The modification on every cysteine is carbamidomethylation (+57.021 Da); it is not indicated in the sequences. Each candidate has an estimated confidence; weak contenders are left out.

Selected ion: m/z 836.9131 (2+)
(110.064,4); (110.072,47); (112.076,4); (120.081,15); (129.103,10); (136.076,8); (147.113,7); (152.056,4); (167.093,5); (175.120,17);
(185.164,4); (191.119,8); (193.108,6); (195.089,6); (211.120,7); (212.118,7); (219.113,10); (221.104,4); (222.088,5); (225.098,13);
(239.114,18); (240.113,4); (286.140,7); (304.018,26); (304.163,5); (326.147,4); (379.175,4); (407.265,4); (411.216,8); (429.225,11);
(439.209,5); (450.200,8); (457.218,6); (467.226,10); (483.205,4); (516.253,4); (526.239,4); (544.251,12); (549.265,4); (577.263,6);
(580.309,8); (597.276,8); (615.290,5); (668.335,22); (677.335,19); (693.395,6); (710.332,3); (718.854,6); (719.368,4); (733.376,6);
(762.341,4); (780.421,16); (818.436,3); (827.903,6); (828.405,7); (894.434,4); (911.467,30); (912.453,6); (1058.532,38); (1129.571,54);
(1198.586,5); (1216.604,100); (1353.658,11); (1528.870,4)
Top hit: FATHSAFMSIIYER (99%)
Matched intensity: 78% | Taxon: Helicobacter cinaedi
Peak assignments: 1216.604 is y10, 1129.571 is y9, 110.072 is immonium H, 1058.532 is y8, 911.467 is y7, 668.335 is y11-H2O++, 677.335 is y11++, 239.114 is TH internal, 175.120 is y1, 780.421 is y6, 120.081 is immonium F, 225.098 is HS internal, 544.251 is b5, 429.225 is a4, 1353.658 is y11, 219.113 is b2, 467.226 is y3, 450.200 is y3-NH3, 136.076 is immonium Y, 597.276 is b6-H2O, 580.309 is y4, 191.119 is a2, 828.405 is prec-NH3++, 211.120 is TH-CO internal, 718.854 is y12-H2O++, 693.395 is y5, 827.903 is prec-H2O++, 457.218 is b4, 1198.586 is y10-H2O, 304.163 is y2, 615.290 is b6, 439.209 is b4-H2O, 326.147 is THS internal, 221.104 is TH-H2O internal, 516.253 is a5, 894.434 is y7-NH3, 526.239 is b5-H2O

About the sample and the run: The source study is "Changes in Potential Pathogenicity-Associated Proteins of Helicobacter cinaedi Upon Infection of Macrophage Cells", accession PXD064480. Organism(s): Helicobacter cinaedi CCUG 18818 = ATCC BAA-847. Recorded for this sample: strain: ATCC BAA-847. Protease used: trypsin. For these measurements the instrument was Q Exactive HF.